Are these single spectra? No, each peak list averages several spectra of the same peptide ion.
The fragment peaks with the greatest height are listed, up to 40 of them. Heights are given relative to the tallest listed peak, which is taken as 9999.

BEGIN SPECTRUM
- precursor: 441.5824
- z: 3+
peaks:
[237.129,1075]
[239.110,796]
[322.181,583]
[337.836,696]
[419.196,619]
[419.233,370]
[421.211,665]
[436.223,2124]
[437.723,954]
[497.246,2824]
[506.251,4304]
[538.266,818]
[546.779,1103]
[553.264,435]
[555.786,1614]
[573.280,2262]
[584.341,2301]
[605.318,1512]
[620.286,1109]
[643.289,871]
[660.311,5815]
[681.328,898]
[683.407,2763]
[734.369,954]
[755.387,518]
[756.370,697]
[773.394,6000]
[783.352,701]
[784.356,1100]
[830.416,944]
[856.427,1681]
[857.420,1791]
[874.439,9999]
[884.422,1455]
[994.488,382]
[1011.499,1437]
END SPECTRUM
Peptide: IVVHTLSHNFR
Certainty: 0.99
Elemental formula: C60H95N19O15 | Explained intensity: 77% | Order taken from the database: F10-R11
What each peak is: 322.181 [y2], 436.223 [y3], 573.280 [y4], 660.311 [y5], 773.394 [y6], 874.439 [y7], 437.723 [y7²⁺], 1011.499 [y8], 506.251 [y8²⁺], 337.836 [y8³⁺], 555.786 [y9²⁺], 605.318 [y10²⁺], 419.196 [y3-NH3], 643.289 [y5-NH3], 755.387 [y6-H2O], 756.370 [y6-NH3], 856.427 [y7-H2O], 857.420 [y7-NH3], 497.246 [y8-H2O²⁺], 546.779 [y9-H2O²⁺], 237.129 [internal-VH], 239.110 [internal-HT]

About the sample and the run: Sample from Zea mays. Fragmented using CID.